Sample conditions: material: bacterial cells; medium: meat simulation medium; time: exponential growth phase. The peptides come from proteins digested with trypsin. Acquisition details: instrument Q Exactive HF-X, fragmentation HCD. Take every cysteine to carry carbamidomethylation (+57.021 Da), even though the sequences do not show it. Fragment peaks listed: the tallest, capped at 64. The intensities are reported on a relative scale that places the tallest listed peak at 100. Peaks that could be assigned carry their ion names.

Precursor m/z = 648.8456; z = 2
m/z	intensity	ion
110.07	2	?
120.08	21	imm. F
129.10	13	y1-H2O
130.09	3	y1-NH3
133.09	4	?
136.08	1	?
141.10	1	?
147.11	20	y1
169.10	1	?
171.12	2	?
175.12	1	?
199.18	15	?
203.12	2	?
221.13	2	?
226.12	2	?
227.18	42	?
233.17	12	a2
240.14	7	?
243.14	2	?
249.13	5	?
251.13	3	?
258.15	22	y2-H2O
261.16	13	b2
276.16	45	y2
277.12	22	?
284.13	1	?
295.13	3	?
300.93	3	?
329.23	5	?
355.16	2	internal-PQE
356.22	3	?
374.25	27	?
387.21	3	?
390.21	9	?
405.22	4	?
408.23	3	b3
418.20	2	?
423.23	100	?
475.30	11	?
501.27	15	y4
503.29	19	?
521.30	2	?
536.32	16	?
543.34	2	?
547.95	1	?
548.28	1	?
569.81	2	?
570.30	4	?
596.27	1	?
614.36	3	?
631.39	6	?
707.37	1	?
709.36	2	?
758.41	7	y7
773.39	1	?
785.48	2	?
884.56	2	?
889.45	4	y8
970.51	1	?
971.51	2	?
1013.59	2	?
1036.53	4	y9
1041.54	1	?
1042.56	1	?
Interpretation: LFFMGTVPQEK
Estimated confidence: very strong
PTMs: none
Formula: C61H93N13O16S
Share of listed intensity explained: 34%
Bonds covered: 6 of 10
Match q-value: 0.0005
From protein: PadR family transcriptional regulator (CKN69_06530, A0A2R8A2V5)
Measured neutral mass: 1295.677 Da